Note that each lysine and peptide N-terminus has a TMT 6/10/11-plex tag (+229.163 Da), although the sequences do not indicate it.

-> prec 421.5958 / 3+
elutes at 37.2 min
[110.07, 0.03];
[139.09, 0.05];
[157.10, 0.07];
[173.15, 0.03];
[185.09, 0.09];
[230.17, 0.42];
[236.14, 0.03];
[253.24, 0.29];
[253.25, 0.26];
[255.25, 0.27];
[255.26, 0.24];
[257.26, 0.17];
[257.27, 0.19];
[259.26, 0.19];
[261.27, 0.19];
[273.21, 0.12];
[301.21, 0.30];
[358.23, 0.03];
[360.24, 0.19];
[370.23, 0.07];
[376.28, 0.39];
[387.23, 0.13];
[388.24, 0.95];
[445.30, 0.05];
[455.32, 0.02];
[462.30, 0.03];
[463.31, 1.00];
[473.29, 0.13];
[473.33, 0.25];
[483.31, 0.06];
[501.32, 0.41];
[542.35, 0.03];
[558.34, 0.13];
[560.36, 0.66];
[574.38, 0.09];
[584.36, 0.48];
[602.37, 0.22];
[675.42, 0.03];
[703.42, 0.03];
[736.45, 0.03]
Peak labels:
y1	376.28
y2	463.31
y3	560.36
b1	301.21
b2	388.24
b3	501.32
b4	602.37
b5	703.42
y2-H2O	445.30
y3-H2O	542.35
b2-H2O	370.23
b3-H2O	483.31
b4-H2O	584.36
a1	273.21
a2	360.24
a3	473.33
a4	574.38
a5	675.42
internal PS-CO	157.10
internal PS	185.09
cleaved tag	230.17
Best match: ASLTTPSK
P(correct): 99%
Not ruled out: -
Formula: C50[13C]8H101N11[15N]2O17; Monoisotopic mass: 1261.7647 Da; Precursor error: +0.7 ppm; Protein: Glutathione S-transferase dhar3 (KIW84_053562, A0A9D4WTA4); Residues: 61-68; Taxon: Pisum sativum; Precursor neutral mass: 1261.766 Da; Stretches of unproven order: none

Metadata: Derived from Lathyrus oleraceus subsp. oleraceus. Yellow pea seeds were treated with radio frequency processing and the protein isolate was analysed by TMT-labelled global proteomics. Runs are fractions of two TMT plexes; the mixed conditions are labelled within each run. The sample: material: seed protein isolate. The digestion used trypsin. Source instrument: Q Exactive.